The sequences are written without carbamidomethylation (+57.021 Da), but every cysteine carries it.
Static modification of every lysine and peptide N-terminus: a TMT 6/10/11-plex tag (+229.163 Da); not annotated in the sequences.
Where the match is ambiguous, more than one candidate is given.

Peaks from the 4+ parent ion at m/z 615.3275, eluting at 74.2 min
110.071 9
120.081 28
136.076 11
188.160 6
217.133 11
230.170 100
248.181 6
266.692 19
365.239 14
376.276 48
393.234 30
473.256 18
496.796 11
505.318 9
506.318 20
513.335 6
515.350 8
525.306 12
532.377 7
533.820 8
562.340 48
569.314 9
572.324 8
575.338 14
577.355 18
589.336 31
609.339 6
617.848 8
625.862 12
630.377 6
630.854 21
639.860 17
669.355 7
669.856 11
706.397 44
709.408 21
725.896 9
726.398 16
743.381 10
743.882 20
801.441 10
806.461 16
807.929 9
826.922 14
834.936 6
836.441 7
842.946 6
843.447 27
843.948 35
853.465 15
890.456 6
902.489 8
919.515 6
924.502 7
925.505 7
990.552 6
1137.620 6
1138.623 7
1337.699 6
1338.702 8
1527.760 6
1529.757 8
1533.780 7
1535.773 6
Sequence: DRLHLQGQTMQDPFGEK
Confidence: firm
Modified residues: only the fixed ones | Elemental formula: C101[13C]8H174N28[15N]2O32S | Intensity explained: 40% | Cleavages seen: 9 of 16 | From protein: Ubiquitin-conjugating enzyme E2 Z (Ube2z, Q3UE37) | Position in protein: 290-306 | Precursor neutral mass: 2457.281 Da
Fragment assignments:
110.071 9 imm H
120.081 28 imm F
136.076 11 ?
188.160 6 ?
217.133 11 ?
230.170 100 intact tag
248.181 6 ?
266.692 19 ?
365.239 14 ?
376.276 48 y1
393.234 30 ?
473.256 18 ?
496.796 11 b6++
505.318 9 y2
506.318 20 ?
513.335 6 ?
515.350 8 ?
525.306 12 b7++
532.377 7 ?
533.820 8 ?
562.340 48 y3
569.314 9 ?
572.324 8 ?
575.338 14 ?
577.355 18 ?
589.336 31 b8++
609.339 6 ?
617.848 8 ?
625.862 12 ?
630.377 6 ?
630.854 21 b9-H2O++
639.860 17 b9++
669.355 7 ?
669.856 11 ?
706.397 44 ?
709.408 21 y4
725.896 9 ?
726.398 16 ?
743.381 10 ?
743.882 20 ?
801.441 10 ?
806.461 16 y5
807.929 9 ?
826.922 14 b12++
834.936 6 ?
836.441 7 ?
842.946 6 ?
843.447 27 ?
843.948 35 ?
853.465 15 ?
890.456 6 ?
902.489 8 ?
919.515 6 ?
924.502 7 ?
925.505 7 ?
990.552 6 ?
1137.620 6 ?
1138.623 7 ?
1337.699 6 ?
1338.702 8 ?
1527.760 6 ?
1529.757 8 ?
1533.780 7 ?
1535.773 6 ?
Likely co-fragmented peptide: YLAEFATGNDRK [z=3] - b2 at 506.318 | y2 at 532.377 | b3 at 577.355 | b4 at 706.397 | b5 at 853.465 | y6 at 919.515 | b6 at 924.502 | y7 at 990.552 | y8 at 1137.620 | y10 at 1337.699

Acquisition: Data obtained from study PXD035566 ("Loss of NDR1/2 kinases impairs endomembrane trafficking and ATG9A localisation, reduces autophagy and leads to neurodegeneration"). Derived from Mus musculus. Recorded for this sample: strain: C57BL/6J background; material: hippocampus; time: postnatal day 20; extract: total proteome (phospho-enrichment flow-through), high-pH reversed-phase fraction; tmt mix: 5 control and 5 Ndr1/2 double knockout hippocampi; fraction: high-pH fraction 4. The enzyme used for digestion was trypsin. Spectra were recorded on Orbitrap Eclipse using HCD fragmentation.